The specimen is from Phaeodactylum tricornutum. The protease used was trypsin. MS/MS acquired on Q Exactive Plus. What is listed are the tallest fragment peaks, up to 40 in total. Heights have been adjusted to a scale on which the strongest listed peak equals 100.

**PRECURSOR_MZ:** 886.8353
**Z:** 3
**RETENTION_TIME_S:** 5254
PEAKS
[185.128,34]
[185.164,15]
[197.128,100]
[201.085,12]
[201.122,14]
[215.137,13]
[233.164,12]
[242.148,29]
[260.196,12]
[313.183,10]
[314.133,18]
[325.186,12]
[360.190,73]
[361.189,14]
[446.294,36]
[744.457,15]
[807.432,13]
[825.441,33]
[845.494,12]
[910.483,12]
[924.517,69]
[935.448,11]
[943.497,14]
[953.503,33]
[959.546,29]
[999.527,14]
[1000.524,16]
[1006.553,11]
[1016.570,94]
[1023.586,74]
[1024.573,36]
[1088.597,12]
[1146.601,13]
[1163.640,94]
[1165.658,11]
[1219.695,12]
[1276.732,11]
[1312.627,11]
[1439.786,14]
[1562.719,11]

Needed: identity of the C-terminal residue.
That is lysine (K).

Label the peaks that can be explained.
260.196  y2
446.294  y4
744.457  y7
845.494  y8
959.546  y9
1016.570  y10
1163.640  y11
1276.732  y12
1439.786  y13
1024.573  y19++
185.128  b2
825.441  b8
924.517  b9
1023.586  b10
1219.695  b12
215.137  y4-NH3++
1146.601  y11-NH3
807.432  b8-H2O
1006.553  b10-NH3
197.128  internal VP
201.122  internal LS
242.148  internal LQ
360.190  internal PVY

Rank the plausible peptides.
LALQQGVDVVPVYLFGNTNALSVLK
Assignment confidence: 99%

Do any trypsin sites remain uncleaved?
None present.

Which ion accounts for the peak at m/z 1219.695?
Ion b12 is the peak at m/z 1219.695: the first 12 residues (LALQQGVDVVPV), charge 1+.